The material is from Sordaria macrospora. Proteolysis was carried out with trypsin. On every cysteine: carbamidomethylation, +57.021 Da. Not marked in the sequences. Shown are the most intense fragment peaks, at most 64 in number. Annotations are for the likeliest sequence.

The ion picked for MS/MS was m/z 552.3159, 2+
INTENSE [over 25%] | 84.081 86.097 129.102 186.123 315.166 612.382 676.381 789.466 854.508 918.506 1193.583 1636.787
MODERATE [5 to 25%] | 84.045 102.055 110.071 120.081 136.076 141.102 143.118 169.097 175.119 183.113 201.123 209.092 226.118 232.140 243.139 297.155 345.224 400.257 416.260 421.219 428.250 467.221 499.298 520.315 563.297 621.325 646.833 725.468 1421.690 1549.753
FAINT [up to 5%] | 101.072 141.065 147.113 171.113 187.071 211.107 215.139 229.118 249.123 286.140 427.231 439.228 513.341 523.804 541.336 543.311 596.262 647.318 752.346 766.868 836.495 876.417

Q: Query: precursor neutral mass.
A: 1102.617 Da, which is the difference m/z − 1.00728 multiplied by 2.

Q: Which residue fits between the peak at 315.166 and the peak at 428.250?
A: For a gap of 113.084, the match is leucine or isoleucine (L/I), with residue mass 113.084.

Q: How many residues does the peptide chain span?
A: Residue count: 10.

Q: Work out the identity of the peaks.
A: 175.12 is y1+; 232.14 is y2+; 345.22 is y3+; 416.26 is y4+; 563.30 is y5+; 676.38 is y6+; 789.47 is y7+; 918.51 is y8+; 523.80 is y9++; 186.12 is b2+; 315.17 is b3+; 428.25 is b4+; 541.34 is b5+; 499.30 is y5-CH4SO+; 612.38 is y6-CH4SO+; 725.47 is y7-CH4SO+; 854.51 is y8-CH4SO+; 169.10 is b2-NH3+; 297.16 is b3-H2O+; 400.26 is a4+; 513.34 is a5+; 520.32 is parent-CH4SO++; 543.31 is parent-H2O++; 84.05 is Imm-E-H2O; 84.08 is Imm-K-NH3; 86.10 is Imm-L/I; 102.06 is Imm-E

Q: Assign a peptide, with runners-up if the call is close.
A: GKEILM(+15.99)AIGR
Est. probability: 99%